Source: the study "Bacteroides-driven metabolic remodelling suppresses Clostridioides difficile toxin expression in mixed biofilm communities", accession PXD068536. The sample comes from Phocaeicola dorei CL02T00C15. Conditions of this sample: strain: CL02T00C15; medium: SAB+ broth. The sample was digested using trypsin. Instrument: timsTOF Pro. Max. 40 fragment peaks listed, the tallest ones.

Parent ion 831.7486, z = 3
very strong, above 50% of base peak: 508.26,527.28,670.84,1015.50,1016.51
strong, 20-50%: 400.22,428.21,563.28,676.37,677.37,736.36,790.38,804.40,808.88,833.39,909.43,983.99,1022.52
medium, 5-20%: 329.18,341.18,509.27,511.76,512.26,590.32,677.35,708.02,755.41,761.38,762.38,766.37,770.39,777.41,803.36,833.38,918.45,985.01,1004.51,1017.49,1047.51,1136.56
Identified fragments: 590.32: y5, 918.45: y8, 1015.50: y9, 508.26: y9++, 670.84: y12++, 736.36: y13++, 909.43: y17++, 1047.51: y19++, 329.18: b3, 400.22: b4, 563.28: b5, 676.37: b6, 777.41: b7, 1022.52: b10, 1004.51: b10-H2O, 1016.51: y9 iso1
Potential peptides: {"NTIAYITTGSMPDLPQAEEQVSK": "confident"}
Molecular formula: C107H173N27O39S
Theoretical neutral mass: 2492.2105 Da
Mass error: +5.4 ppm
Explained intensity: 54%
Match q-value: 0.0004
Measured neutral mass: 2492.224 Da